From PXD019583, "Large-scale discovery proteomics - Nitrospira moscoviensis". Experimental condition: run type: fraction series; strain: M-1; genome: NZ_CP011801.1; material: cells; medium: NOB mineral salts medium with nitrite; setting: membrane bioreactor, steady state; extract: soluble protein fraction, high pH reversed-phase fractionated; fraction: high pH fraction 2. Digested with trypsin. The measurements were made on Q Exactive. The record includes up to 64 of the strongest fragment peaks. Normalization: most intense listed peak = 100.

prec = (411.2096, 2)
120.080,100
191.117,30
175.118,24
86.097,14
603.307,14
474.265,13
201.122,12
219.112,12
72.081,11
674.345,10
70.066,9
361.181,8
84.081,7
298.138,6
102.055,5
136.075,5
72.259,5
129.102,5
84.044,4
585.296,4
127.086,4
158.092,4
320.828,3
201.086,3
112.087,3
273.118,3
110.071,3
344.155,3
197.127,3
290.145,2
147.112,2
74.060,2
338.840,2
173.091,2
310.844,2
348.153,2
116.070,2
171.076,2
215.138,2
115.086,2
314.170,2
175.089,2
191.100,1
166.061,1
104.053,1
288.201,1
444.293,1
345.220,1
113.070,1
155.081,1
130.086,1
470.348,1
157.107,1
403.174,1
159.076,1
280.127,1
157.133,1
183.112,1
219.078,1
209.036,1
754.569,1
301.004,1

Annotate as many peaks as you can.
84.044 [immonium E-H2O] | 86.097 [immonium L/I] | 102.055 [immonium E] | 112.087 [immonium R-NH3] | 120.080 [immonium F] | 157.107 [y1-H2O] | 158.092 [y1-NH3] | 173.091 [internal-AE-CO] | 175.118 [y1] | 191.117 [a2] | 201.086 [internal-AE] | 219.112 [b2] | 273.118 [y2-NH3] | 290.145 [y2] | 314.170 [internal-AEL] | 344.155 [y3-NH3] | 348.153 [b3] | 361.181 [y3] | 474.265 [y4] | 585.296 [y5-H2O] | 603.307 [y5] | 674.345 [y6]

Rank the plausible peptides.
1) FAELADR: almost certain, 99%

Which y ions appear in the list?
y1, y2, y3, y4, y5 and y6.

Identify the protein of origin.
lipopolysaccharide heptosyltransferase II (NITMOv2_3518, A0A0K2GG35), residues 196 to 202.

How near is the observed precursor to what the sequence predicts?
From the calculated m/z, 411.2112, an error of -4.0 ppm follows.